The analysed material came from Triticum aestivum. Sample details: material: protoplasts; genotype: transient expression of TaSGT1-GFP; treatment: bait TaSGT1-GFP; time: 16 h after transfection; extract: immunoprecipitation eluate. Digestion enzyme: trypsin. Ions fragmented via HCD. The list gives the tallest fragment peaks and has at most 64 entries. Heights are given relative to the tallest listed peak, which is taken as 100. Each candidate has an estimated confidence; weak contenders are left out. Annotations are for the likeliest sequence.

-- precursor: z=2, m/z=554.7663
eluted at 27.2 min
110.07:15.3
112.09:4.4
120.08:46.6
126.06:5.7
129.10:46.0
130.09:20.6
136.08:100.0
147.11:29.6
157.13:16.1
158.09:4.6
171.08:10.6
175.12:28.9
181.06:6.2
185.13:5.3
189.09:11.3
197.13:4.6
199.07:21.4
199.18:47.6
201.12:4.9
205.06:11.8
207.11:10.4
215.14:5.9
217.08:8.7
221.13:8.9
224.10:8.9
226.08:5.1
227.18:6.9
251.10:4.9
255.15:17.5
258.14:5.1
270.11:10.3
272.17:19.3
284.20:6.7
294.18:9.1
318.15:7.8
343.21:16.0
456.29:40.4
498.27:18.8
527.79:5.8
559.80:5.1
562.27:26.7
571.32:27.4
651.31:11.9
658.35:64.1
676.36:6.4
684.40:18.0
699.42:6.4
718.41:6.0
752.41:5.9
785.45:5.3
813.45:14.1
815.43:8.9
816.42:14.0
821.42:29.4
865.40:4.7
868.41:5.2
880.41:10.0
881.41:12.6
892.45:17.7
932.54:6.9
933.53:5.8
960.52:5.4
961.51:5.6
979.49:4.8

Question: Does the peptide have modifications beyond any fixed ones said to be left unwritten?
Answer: No, none to report.

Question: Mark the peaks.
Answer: 136.08 imm. Y, 658.35 y6, 456.29 y4, 821.42 y7, 175.12 y1, 571.32 y5, 199.07 b2-H2O, 272.17 y2, 892.45 y8, 255.15 y2-NH3, 157.13 int(LA-CO), 343.21 y3, 189.09 a2, 270.11 b3-H2O, 217.08 b2, 185.13 int(LA), 251.10 int(YS), 979.49 y9, 158.09 y1-NH3, 112.09 imm. R-NH3

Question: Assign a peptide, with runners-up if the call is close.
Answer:
- ESAYSDLAPR - 0.99

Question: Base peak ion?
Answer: Peak m/z 136.08 -> imm. Y: the immonium ion of tyrosine.

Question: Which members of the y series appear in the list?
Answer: y1, y2, y3, y4, y5, y6, y7, y8 and y9.

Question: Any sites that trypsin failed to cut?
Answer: No site was missed.

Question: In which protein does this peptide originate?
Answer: RRM domain-containing protein (CAMPLR22A2D_LOCUS3892, A0A7H4LKY9), residues 595 to 604 (shared; other genes: 4).